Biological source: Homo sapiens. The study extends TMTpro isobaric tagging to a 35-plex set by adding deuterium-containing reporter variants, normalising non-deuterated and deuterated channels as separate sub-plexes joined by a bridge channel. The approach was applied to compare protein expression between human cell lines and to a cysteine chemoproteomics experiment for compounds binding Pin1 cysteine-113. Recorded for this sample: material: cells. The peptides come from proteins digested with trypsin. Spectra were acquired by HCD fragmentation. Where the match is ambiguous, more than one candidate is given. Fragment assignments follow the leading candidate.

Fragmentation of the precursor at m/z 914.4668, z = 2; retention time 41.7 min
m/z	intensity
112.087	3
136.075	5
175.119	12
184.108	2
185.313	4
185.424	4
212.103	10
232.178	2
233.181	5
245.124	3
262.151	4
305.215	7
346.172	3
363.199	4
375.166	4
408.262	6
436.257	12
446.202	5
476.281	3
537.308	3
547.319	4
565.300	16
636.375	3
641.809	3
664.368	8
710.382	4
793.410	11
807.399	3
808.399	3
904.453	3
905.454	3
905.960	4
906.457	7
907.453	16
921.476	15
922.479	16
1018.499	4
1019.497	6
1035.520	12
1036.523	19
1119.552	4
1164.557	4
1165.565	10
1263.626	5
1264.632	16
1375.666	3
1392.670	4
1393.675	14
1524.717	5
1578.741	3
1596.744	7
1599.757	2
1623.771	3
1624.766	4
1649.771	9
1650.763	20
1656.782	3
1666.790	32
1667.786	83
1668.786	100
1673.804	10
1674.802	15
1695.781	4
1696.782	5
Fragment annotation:
175.119 → y1
262.151 → y2
363.199 → y3
476.281 → y4
547.319 → y5
710.382 → y6
921.476 → y8
1035.520 → y9
1164.557 → y10
1263.626 → y11
1392.670 → y12
436.257 → b1
565.300 → b2
664.368 → b3
793.410 → b4
907.453 → b5
245.124 → y2-NH3
346.172 → y3-NH3
807.399 → y7-NH3
904.453 → y8-NH3
1018.499 → y9-NH3
408.262 → a1
537.308 → a2
636.375 → a3
905.454 → precursor-H2O++
905.960 → precursor-NH3++
375.166 → int PNY
446.202 → int PNYA
112.087 → Imm-R-NH3
136.075 → Imm-Y
305.215 → whole tag
906.457 → precursor-NH3++ isotope
922.479 → y8 isotope
Proposed peptides:
#1 [+304.2071]-MEVENPNYALTSR 0.99
Modified residues: a TMTpro tag on the N-terminus | Formula: C72[13C]7H127N19[15N]2O26S | Calculated mass: 1826.9157 Da | Explained intensity: 34% | Bonds covered: 11 of 12 | Precursor neutral mass: 1826.919 Da | Order taken from the database: P6-N7